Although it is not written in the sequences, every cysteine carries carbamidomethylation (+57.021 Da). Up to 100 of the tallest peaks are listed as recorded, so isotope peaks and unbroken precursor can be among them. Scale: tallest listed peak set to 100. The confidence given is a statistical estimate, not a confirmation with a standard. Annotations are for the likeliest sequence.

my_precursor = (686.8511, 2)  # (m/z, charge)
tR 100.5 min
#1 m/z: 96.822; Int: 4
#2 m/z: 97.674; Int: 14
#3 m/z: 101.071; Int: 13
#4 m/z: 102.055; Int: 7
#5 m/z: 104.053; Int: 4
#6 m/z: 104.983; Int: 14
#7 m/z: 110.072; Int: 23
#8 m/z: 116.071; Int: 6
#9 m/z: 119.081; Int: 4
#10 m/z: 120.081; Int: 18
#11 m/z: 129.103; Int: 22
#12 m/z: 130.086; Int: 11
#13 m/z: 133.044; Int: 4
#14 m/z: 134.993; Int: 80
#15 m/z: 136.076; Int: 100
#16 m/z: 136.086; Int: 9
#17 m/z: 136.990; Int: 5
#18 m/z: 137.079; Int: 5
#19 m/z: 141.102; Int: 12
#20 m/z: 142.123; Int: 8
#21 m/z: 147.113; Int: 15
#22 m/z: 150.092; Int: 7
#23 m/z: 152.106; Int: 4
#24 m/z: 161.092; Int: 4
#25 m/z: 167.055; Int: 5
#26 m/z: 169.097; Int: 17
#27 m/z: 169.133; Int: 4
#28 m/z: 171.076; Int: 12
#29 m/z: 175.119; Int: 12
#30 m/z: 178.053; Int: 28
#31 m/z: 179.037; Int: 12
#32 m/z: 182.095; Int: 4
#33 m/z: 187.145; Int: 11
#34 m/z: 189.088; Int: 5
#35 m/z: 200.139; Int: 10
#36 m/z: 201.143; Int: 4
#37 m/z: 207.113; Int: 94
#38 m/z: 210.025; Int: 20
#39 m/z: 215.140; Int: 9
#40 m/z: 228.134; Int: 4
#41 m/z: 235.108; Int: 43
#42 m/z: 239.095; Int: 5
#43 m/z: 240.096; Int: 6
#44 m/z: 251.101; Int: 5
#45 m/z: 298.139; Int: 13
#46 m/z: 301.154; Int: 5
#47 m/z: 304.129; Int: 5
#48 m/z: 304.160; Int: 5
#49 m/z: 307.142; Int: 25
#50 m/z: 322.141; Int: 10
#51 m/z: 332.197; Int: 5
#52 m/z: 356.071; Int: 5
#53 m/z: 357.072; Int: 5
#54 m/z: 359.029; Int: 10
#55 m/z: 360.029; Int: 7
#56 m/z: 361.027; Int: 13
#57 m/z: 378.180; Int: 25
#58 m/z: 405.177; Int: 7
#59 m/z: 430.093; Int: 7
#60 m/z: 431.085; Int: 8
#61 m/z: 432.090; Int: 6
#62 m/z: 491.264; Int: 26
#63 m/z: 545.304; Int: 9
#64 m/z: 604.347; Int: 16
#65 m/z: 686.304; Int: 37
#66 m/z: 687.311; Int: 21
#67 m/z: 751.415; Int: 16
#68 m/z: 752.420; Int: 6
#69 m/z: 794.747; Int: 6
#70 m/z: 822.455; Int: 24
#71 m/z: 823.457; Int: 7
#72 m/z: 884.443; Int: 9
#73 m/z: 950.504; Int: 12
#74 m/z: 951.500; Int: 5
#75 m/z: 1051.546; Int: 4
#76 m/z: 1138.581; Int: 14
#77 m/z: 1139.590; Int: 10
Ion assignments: 147.113 -> y(1)+; 307.142 -> y(2)+; 378.180 -> y(3)+; 491.264 -> y(4)+; 604.347 -> y(5)+; 751.415 -> y(6)+; 822.455 -> y(7)+; 950.504 -> y(8)+; 1051.546 -> y(9)+; 1138.581 -> y(10)+; 235.108 -> b(2)+; 322.141 -> b(3)+; 129.103 -> y(1)-H2O+; 130.086 -> y(1)-NH3+; 304.129 -> b(3)-H2O+; 405.177 -> b(4)-H2O+; 207.113 -> a(2)+; 161.092 -> ST-CO internal; 171.076 -> ST-H2O internal; 189.088 -> ST internal; 251.101 -> YS internal; 332.197 -> AFI internal; 101.071 -> Imm-Q; 120.081 -> Imm-F; 133.044 -> Imm-C(cam); 136.076 -> Imm-Y; 137.079 -> Imm-Y M+1; 752.420 -> y(6)+ M+1; 823.457 -> y(7)+ M+1; 951.500 -> y(8)+ M+1; 1139.590 -> y(10)+ M+1
Putative peptide: AYSTQAFILACK 0.99
Modified residues: only the fixed ones; Formula: C62H97N15O18S; Theoretical neutral mass: 1371.6857 Da; Precursor error: +1.4 ppm; Matched intensity: 52%; Cleavages seen: 10 of 11; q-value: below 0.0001; Taxon: Leishmania tarentolae; Observed mass: 1371.688 Da; Order not shown by the fragments: A1-Y2

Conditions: Organisms in this study: Leishmania tarentolae and Trypanosoma cruzi cruzi. Proteins precipitated in cold ammonium acetate/methanol, digested with trypsin, analysed by nanoLC-MS/MS on a Q Exactive Plus with EASY-nanoLC 1000, label-free. The protease used was trypsin. Fragmentation used: HCD.